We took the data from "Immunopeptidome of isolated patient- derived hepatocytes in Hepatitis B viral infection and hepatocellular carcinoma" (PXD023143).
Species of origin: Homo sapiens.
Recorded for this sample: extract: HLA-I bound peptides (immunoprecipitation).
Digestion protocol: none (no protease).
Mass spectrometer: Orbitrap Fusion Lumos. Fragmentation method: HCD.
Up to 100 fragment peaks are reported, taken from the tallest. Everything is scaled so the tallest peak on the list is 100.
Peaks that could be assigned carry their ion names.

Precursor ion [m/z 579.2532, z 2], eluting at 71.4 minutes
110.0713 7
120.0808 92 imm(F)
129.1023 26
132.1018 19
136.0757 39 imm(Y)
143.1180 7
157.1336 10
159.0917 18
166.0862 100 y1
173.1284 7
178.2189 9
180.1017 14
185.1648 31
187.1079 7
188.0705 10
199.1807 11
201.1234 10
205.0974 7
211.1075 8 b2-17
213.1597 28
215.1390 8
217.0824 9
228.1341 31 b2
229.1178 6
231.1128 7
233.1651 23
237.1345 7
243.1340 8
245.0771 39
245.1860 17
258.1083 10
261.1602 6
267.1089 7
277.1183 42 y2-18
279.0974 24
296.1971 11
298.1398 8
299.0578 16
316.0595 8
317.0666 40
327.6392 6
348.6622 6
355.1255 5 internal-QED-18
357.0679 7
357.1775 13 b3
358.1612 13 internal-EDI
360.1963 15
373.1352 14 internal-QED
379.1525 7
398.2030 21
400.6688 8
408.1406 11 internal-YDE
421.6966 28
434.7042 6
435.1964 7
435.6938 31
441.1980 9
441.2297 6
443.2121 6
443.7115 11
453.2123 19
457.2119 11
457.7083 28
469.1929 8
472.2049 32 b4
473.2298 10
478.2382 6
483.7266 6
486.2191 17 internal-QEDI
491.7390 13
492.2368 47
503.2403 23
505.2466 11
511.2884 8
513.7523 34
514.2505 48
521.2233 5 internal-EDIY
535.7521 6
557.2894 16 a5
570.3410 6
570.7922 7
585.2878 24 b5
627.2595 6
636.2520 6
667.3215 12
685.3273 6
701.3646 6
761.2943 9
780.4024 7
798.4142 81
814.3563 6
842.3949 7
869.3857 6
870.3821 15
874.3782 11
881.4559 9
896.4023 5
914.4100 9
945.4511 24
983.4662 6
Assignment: VQEDIYDEF
Probability correct: 0.99
Next best: none in contention
Modified residues: none | Elemental formula: C52H72N10O20 | Mass error: -0.5 ppm | Explained intensity: 28% | Bond coverage: 5 of 8 | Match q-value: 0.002 | Protein match: Aldehyde dehydrogenase, mitochondrial (ALDH2, P05091) | Protein positions: 327-335 | Species: Homo sapiens | Precursor neutral mass: 1156.492 Da | Order not shown by the fragments: V1-Q2, Y6-E8